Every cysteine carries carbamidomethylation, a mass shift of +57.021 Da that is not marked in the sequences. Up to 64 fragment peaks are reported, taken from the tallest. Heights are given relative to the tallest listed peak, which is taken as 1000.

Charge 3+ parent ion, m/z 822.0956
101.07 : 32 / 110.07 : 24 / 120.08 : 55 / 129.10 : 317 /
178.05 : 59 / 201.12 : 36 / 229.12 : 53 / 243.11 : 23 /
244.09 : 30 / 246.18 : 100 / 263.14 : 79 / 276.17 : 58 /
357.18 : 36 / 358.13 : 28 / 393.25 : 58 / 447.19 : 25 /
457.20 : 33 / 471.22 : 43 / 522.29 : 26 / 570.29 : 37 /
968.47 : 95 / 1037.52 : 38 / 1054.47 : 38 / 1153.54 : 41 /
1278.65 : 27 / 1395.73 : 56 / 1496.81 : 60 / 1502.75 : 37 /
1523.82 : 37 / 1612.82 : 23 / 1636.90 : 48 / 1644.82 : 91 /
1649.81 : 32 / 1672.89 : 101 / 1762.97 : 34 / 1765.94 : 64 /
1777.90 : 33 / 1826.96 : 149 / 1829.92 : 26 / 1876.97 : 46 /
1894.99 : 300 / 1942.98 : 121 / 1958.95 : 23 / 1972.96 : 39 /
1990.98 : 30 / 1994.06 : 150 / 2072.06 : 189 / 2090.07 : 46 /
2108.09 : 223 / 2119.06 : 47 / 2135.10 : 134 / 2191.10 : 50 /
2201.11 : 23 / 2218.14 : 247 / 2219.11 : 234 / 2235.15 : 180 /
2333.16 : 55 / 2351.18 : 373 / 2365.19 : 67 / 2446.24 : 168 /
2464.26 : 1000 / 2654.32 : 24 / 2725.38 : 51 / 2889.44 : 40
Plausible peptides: {"IDQNVEELKGRLTPYADEFKV": "99%"}
Mods: none
Chemical formula: C110H174N28O36
Precursor error: +0.2 ppm
Backbone bonds with an ion: 13 of 20
From protein: Apolipoprotein A-IV (APOA4, P06727)
Residues: 190-210
Precursor neutral mass: 2463.265 Da
Peak identities:
101.07	immonium Q
120.08	immonium F
201.12	a2
229.12	b2
243.11	internal-QN
244.09	internal-DQ
246.18	y2
276.17	internal-FK
357.18	b3
358.13	internal-DQN
393.25	y3
447.19	internal-PYAD
457.20	internal-DQNV
471.22	b4
522.29	y4
570.29	b5
968.47	y8
1395.73	y12
1496.81	b13
1523.82	y13
1636.90	y14
1765.94	y15
1876.97	y16-18
1894.99	y16
1942.98	b17
1994.06	y17
2108.09	y18
2191.10	a19
2218.14	y19-18
2219.11	b19
2333.16	y20-18
2351.18	y20
2464.26	precursor

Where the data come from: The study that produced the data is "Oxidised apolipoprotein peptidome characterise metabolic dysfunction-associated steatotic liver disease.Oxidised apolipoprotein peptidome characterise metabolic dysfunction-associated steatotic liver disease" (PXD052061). Biological source: Homo sapiens. Conditions of this sample: material: serum. Protease treatment was omitted before the peptides were measured. Analysis was carried out on Q Exactive.